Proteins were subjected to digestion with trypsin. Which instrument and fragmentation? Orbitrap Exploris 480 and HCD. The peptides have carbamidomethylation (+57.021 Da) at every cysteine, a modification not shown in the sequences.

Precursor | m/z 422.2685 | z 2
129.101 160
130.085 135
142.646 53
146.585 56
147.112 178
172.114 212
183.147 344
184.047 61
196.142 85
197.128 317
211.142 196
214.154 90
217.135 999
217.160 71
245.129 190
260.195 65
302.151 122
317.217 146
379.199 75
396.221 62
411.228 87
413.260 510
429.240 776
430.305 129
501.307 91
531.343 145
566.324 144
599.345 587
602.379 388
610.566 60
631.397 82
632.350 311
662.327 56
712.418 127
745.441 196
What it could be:
1) QLATLGLK (0.99)
Modified residues: none
Molecular formula: C38H70N10O11
Share of listed intensity explained: 29%
Neutral mass: 842.522 Da
Stretches of unproven order: Q1-L2
Matched peaks:
413.260 → p-18^2
602.379 → y6
147.112 → y1
129.101 → y1-18
317.217 → y3
531.343 → y5
566.324 → b6-18
130.085 → y1-17
430.305 → y4
214.154 → a2
260.195 → y2
396.221 → b4-18